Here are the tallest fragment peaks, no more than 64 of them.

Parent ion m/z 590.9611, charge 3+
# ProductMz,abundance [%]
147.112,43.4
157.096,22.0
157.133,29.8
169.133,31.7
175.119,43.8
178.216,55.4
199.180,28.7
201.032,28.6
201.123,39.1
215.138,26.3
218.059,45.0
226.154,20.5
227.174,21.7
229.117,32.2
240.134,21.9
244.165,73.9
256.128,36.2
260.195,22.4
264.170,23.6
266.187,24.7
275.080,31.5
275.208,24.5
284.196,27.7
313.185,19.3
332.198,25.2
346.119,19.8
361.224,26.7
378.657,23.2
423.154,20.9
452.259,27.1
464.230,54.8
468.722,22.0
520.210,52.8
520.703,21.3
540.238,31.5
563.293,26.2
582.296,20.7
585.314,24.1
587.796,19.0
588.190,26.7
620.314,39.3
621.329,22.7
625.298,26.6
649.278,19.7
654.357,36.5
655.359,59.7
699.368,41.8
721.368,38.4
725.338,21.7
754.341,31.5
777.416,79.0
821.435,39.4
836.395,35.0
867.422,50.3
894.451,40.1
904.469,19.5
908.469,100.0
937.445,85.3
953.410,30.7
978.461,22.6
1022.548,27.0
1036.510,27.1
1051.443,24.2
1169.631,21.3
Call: GC[+57.0215]GVVEFKDEEFVKK
Match confidence: secure, 99%
Runners-up: -
PTMs: carbamidomethylation on C2 | Explained intensity: 18% | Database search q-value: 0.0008 | Protein: Myelin expression factor 2 (MYEF2, Q9P2K5) | Protein positions: 142-156 | Organism: Homo sapiens | Precursor neutral mass: 1769.861 Da
Fragment matches: 777.416: y13++, 218.059: b2, 147.112: y1, 699.368: y11++, 894.451: y7, 275.080: b3, 1022.548: y8, 275.208: y2, 585.314: y9++, 1169.631: y9
Probably co-isolated: EKNLLHVTDTGVGMTR, charge 3, m/z 590.98; its peaks: 175.119: y1, 464.230: y4, 563.293: y5, 620.314: y6, 721.368: y7, 836.395: y8, 937.445: y9, 1036.510: y10

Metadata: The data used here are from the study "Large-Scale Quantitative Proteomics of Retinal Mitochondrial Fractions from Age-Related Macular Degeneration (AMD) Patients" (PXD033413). Species of origin: Homo sapiens. Experimental condition: material: retinal pigment epithelium, organelle-enriched fraction; clinical group: no AMD (Minnesota Grading System stage 1). Enzymatic digestion was performed using trypsin. The instrument was Orbitrap Fusion Lumos.